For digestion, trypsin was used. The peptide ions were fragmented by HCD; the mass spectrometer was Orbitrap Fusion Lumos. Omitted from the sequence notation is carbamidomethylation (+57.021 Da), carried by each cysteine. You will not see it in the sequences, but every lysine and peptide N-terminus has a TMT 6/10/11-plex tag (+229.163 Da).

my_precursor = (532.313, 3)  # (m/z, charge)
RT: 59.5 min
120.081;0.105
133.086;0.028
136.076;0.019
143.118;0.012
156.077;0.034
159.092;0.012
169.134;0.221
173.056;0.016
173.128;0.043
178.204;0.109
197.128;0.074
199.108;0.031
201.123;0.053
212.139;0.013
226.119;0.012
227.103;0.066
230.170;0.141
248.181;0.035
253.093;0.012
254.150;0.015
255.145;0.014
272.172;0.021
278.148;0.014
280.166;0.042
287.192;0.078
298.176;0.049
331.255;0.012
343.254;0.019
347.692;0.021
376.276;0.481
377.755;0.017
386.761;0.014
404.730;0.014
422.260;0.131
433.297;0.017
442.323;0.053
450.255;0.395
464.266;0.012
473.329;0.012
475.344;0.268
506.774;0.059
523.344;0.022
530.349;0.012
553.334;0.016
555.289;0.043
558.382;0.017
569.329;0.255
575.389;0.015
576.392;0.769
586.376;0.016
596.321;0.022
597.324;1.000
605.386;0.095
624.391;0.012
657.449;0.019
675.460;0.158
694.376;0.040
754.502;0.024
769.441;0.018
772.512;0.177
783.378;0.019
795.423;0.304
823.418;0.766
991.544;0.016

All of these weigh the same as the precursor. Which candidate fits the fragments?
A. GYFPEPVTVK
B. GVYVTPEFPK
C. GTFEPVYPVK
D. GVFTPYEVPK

Selected: A, GYFPEPVTVK. Matches (b and y ions) = 11 for A, 3 for B, 3 for C and 3 for D.

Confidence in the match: 99%
Identified fragments: 376.276 y_1 +K | 475.344 y_2 +V | 576.392 y_3 +T | 675.460 y_4 +V | 772.512 y_5 +P | 386.761 y_5++ | 287.192 b_1 +G | 450.255 b_2 +Y | 597.324 b_3 +F | 694.376 b_4 +P | 823.418 b_5 +E | 558.382 y_3-H2O | 657.449 y_4-H2O | 754.502 y_5-H2O | 377.755 y_5-H2O++ | 422.260 a_2 | 569.329 a_3 | 795.423 a_5 | 169.134 int(PV-CO) | 173.128 int(VT-CO) | 197.128 int(PV) | 199.108 int(PE-CO) | 201.123 int(VT) | 227.103 int(PE) | 280.166 int(PVT-H2O) | 298.176 int(PVT) | 120.081 immonium F | 136.076 immonium Y | 230.170 tag ion